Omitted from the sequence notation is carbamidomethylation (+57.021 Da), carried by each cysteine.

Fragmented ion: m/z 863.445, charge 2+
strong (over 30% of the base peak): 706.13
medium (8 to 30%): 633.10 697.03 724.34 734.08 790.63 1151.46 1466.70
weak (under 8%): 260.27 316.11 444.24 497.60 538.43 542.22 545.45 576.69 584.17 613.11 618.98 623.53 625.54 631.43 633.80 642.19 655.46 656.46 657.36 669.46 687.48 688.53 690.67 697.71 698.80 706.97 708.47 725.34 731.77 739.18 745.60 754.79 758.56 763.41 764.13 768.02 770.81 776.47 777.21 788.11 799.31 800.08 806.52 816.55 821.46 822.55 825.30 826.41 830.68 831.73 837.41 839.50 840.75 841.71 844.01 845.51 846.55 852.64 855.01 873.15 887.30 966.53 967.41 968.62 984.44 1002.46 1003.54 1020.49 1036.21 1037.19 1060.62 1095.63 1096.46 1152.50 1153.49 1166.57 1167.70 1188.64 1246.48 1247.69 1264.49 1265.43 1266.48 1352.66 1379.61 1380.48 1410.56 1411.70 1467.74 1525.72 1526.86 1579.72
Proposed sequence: TVDPFAKKDWYDIK, 99%
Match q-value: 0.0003; Precursor neutral mass: 1724.875 Da; Residues whose order the peaks leave open: T1-V2, P4-F5, W10-D12
Peaks accounted for: y2 (260.27); b3 (316.11); b6 (631.43); y11-H2O²⁺ (697.03); y11²⁺ (706.13); y5 (724.34); y5 isotope (725.34); b12²⁺ (734.08); y12²⁺ (763.41); b13²⁺ (790.63); y6 (839.50); y7 (967.41); b9-H2O (984.44); b9 (1002.46); b9 isotope (1003.54); y8 (1095.63); y8 isotope (1096.46); y9 (1166.57); y9 isotope (1167.70); b12 (1466.70); b12 isotope (1467.74)

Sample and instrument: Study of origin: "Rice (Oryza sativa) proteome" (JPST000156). The sample derives from Oryza sativa. Recorded for this sample: material: undifferentiated cultured cells; extract: tryptic digest. The proteins had been digested by trypsin. MS used: LTQ Orbitrap. Fragment m/z values are accurate only to about 0.5.